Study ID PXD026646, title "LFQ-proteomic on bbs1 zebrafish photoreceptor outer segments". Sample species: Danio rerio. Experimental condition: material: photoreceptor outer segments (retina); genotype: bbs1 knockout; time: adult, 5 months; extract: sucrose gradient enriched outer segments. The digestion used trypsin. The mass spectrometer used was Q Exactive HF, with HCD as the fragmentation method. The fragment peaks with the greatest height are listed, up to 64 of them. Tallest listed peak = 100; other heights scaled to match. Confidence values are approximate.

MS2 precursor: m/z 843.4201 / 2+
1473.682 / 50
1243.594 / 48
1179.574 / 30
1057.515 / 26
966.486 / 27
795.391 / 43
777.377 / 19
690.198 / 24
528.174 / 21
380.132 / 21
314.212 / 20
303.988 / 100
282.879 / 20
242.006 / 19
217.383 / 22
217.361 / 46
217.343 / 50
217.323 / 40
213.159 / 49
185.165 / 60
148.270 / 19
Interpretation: IVTEGEYVEM[+15.9949]TGITK 0.90
Intensity explained: 42% | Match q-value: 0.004 | Species: Danio rerio | Neutral mass: 1684.826 Da
Fragment ions:
185.165	a2
213.159	b2
314.212	b3
777.377	y7-H2O
795.391	y7
1057.515	y9
1243.594	y11
1473.682	y13